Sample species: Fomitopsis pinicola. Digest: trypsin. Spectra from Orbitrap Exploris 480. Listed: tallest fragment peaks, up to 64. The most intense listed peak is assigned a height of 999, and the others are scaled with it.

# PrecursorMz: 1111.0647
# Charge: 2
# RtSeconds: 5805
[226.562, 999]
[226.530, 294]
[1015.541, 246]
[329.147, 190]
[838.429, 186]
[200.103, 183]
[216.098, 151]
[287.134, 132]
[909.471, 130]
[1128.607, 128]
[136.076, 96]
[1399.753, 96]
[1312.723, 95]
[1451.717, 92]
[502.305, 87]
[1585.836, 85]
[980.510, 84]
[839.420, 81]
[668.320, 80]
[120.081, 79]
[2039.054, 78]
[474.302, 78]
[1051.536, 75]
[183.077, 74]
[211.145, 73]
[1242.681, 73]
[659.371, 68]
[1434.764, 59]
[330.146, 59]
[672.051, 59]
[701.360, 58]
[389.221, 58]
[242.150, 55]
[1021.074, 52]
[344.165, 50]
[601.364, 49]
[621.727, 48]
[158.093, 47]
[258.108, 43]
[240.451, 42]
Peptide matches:
- TNAATTDFSAILPEDLEATLK [probable, 90%]
Mods: none | Chemical formula: C97H157N23O36 | Calculated mass: 2220.1162 Da | Explained intensity: 21% | Backbone bonds with an ion: 6 of 20 | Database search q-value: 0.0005 | From protein: Nucleolar protein 58 (FOMPIDRAFT_1159146, S8FXZ5) | Residues: 216-236 | Observed mass: 2220.115 Da
Peak identities: 120.081 -> F immonium, 216.098 -> b2, 287.134 -> b3, 1015.541 -> y9, 1051.536 -> y20-18^2, 1128.607 -> y10, 1312.723 -> y12, 1399.753 -> y13